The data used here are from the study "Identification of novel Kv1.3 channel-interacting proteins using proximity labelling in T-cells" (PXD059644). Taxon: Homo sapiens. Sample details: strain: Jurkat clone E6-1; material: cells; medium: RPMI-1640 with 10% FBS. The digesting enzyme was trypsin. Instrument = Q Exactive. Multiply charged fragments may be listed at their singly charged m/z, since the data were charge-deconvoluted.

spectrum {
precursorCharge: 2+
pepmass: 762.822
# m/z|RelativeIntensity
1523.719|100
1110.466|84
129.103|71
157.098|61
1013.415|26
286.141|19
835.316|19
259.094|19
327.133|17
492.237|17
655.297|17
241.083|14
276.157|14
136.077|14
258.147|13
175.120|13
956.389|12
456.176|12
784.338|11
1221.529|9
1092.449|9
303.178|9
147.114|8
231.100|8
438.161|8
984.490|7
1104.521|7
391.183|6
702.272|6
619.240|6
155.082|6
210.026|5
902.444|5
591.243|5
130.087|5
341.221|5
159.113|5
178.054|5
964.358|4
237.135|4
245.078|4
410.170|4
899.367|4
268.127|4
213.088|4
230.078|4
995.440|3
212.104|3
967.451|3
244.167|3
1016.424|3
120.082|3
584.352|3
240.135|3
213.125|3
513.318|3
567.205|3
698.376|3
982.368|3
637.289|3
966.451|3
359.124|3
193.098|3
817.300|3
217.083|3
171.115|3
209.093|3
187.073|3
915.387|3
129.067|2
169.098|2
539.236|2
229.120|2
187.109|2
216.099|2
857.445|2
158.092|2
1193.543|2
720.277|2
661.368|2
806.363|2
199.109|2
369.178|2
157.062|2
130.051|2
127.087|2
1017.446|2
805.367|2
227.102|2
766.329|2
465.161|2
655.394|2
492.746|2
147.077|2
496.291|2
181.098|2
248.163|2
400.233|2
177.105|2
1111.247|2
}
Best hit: GVEEPGGDEYTDEK (prob. 99%)
Elemental formula: C63H93N15O29 | Intensity explained: 61% | Bond coverage: 12 of 13 | From protein: Rho GTPase-activating protein 30 (ARHGAP30, Q7Z6I6) | Protein's organism: Homo sapiens | Observed mass: 1523.629 Da | Order not shown by the fragments: G1-V2
Labelled peaks: {"y10": 1110.47, "a2": 129.10, "b2": 157.10, "y9": 1013.42, "b3": 286.14, "int EE": 259.09, "int PGGD": 327.13, "y4": 492.24, "y5": 655.30, "int EE-H2O": 241.08, "y2": 276.16, "Imm-Y": 136.08, "a3": 258.15, "y8": 956.39, "int PGGDE": 456.18, "y6": 784.34, "y10-H2O": 1092.45, "y1": 147.11, "int EE-CO": 231.10, "y3": 391.18, "int PGGDEY": 619.24, "int PG": 155.08, "y1-NH3": 130.09, "int DE": 245.08, "y7": 899.37, "b3-H2O": 268.13, "int GGD": 230.08, "int PGG": 212.10, "y5-H2O": 637.29, "int GGDE": 359.12, "int TD": 217.08, "int EP-H2O": 209.09, "int VE": 229.12, "int EP-CO": 199.11, "int PG-CO": 127.09, "int EP": 227.10, "y6-H2O": 766.33, "int GDEY": 465.16}